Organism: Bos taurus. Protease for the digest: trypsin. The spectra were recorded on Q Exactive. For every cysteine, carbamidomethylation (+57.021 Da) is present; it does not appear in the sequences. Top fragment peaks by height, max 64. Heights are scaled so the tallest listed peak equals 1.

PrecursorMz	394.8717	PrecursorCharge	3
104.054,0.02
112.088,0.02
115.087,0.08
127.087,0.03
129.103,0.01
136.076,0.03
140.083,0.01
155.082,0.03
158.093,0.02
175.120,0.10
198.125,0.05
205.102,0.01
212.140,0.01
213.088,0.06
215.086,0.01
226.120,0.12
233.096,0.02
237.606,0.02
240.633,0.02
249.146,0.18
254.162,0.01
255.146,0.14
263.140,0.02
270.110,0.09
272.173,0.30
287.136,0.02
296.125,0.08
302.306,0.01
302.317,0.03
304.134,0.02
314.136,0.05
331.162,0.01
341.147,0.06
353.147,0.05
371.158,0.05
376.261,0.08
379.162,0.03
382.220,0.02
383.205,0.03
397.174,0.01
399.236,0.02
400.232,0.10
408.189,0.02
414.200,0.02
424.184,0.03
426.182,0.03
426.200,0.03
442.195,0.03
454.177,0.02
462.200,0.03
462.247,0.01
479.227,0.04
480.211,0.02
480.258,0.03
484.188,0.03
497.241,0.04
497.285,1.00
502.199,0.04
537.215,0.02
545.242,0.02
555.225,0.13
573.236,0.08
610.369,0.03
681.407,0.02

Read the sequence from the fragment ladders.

The 3+ precursor ion, m/z 394.8717, has neutral mass 1181.593 Da.

y fragments, read from the C-terminus, starting with one water and one proton (19.018):
y1 175.120: +156.102 = R
y2 272.173: +97.053 = P
y3 400.232: +128.059 = Q
y4 497.285: +97.053 = P
y5 610.369: +113.084 = L/I
y6 681.407: +71.038 = A
Delta mass, final y ion to intact peptide (MH+): 501.19 = a stretch that the mass alone does not identify

Reading the b ions from the N-terminus, with a proton (1.007) as the start:
b2 155.082: +154.075 = a gap that may be G + P (this step gives no order)
b3 270.110: +115.028 = D
b4 371.158: +101.048 = T
b5 502.199: +131.041 = M
b6 573.236: +71.037 = A

From these steps alone: [154.075]DTMALPQPR. Any L could be I.

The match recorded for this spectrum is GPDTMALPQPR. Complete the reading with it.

154.075 Da is GP, whose residues add up to 154.074.
The whole peptide comes to 1181.586 Da, against 1181.593 measured.

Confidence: near certain, 99%
Marked peaks:
ion	m/z
Imm-M	104.054
Imm-R-NH3	112.088
a2	127.087
b2	155.082
y1-NH3	158.093
y1	175.120
internal PQ-CO	198.125
internal TM-CO	205.102
internal PD	213.088
internal TM-H2O	215.086
internal PQ	226.120
internal TM	233.096
y4-NH3²⁺	240.633
y4²⁺	249.146
y2-H2O	254.162
y2-NH3	255.146
b3	270.110
y2	272.173
internal PDT-H2O	296.125
internal TMA	304.134
internal PDT	314.136
b4-H2O	353.147
b4	371.158
y3-H2O	382.220
y3-NH3	383.205
y3	400.232
y4-NH3	480.258
b5-H2O	484.188
y4	497.285
b5	502.199
a6	545.242
b6-H2O	555.225
b6	573.236
y5	610.369
y6	681.407